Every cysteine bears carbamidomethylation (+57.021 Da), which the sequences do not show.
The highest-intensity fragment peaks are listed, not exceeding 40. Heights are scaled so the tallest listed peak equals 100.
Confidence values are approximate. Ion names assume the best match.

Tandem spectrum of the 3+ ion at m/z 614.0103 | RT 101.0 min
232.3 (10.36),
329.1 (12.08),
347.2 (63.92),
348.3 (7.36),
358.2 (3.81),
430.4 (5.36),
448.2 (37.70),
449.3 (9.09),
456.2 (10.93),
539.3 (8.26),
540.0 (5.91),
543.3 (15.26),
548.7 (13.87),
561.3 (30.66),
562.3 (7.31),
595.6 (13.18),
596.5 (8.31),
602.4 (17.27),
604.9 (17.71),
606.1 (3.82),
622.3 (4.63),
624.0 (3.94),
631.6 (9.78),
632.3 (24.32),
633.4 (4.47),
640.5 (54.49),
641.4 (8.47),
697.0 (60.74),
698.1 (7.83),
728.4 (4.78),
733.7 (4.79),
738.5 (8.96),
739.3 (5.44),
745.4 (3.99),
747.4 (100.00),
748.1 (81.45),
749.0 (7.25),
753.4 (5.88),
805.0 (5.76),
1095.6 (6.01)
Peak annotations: 232.3 y2, 329.1 y3-H2O, 347.2 y3, 448.2 y4, 449.3 y4 13C, 456.2 b4, 539.3 b10-H2O^2+, 543.3 y5-H2O, 548.7 b10^2+, 561.3 y5, 562.3 y5 13C, 604.9 b11^2+, 631.6 b12-H2O^2+, 632.3 y6, 633.4 y6 13C, 640.5 b12^2+, 697.0 b13^2+, 728.4 y7-NH3, 738.5 b14-H2O^2+, 745.4 y7, 747.4 b14^2+, 805.0 b15^2+, 1095.6 b10
Proposed peptide: KVDLPDNLSIIALTN[Deamidated]GR
Confidence: 98%
Modified residues: deamidation on N15; Molecular formula: C80H138N22O27; Backbone bonds with an ion: 7 of 16; Taxon: Amphora coffeiformis; Neutral mass: 1839.009 Da

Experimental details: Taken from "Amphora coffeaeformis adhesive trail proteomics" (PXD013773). Sample organism: Amphora coffeiformis. The sample: material: adhesive trail material. Digestion was done with trypsin. MS2 resolution: low (0.5 m/z tolerance).